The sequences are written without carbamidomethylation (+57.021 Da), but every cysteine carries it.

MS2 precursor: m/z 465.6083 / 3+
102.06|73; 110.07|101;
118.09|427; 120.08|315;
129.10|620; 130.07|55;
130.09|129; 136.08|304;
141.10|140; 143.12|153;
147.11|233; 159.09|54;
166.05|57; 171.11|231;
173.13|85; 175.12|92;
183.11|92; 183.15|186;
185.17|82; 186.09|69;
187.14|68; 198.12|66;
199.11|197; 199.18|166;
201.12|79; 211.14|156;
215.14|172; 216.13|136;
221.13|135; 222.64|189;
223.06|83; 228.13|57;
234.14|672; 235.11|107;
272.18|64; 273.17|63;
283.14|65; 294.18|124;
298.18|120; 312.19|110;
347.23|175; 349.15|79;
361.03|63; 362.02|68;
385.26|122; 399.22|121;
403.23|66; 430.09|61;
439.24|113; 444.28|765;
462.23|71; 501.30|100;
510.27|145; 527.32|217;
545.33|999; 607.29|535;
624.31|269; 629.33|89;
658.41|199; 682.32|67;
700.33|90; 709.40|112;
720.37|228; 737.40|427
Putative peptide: KFYANLITPLSK
Estimated probability: 99%
Also possible: none
Calculated monoisotopic mass: 1393.7969 Da; Precursor error: +4.4 ppm; Bond coverage: 9 of 11; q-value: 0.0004; Precursor neutral mass: 1393.803 Da; Order taken from the database: K1-Y3
Ions assigned:
immonium F: 120.08
y1-18: 129.10
y1-17: 130.09
immonium Y: 136.08
y1: 147.11
int TP-28: 171.11
int LS-28: 173.13
int LS-18: 183.11
int PL-28: 183.15
int AN: 186.09
int IT-28: 187.14
int TP: 199.11
int LS: 201.12
int PL: 211.14
int IT: 215.14
y2-18: 216.13
y4^2: 222.64
int NL: 228.13
y2: 234.14
int YA: 235.11
y5^2: 273.17
int ITP-18: 294.18
int PLS: 298.18
int ITP: 312.19
y3: 347.23
int YAN: 349.15
int TPLS: 399.22
b3: 439.24
y4: 444.28
int YANL: 462.23
b4: 510.27
y5-18: 527.32
y5: 545.33
b5-17: 607.29
b5: 624.31
y6: 658.41
a6: 709.40
b6-17: 720.37
b6: 737.40

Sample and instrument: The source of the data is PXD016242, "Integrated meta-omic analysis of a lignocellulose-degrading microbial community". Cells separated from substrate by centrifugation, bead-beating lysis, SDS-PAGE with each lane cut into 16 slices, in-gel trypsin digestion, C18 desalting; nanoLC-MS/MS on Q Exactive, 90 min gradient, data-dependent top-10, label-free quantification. The sample: organism: SEM1b microbial consortium (Ruminiclostridium thermocellum, Coprothermobacter proteolyticus, Methanothermobacter thermautotrophicus and others); material: cells from culture; medium: spruce cellulose medium; time: 38 h. The proteins were cleaved with trypsin. MS instrument: Q Exactive | fragmentation: HCD.